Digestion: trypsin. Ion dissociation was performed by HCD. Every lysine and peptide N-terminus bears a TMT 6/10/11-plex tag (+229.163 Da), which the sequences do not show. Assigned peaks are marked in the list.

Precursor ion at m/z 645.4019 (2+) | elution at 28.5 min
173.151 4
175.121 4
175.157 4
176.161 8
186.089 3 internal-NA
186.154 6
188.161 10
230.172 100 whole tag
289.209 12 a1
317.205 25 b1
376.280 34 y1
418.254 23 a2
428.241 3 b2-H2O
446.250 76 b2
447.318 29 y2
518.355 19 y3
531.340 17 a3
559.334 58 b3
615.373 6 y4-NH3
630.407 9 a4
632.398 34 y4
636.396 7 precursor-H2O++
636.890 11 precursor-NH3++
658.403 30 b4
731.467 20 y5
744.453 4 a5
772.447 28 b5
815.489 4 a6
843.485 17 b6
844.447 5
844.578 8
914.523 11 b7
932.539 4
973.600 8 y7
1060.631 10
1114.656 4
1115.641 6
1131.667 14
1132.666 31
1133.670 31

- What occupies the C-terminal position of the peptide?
  Lysine, written K.

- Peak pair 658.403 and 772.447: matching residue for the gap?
  The gap amounts to 114.044; the matching residue is asparagine (N) at residue mass 114.043.

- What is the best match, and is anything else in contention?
  * SELVNAAK (0.99)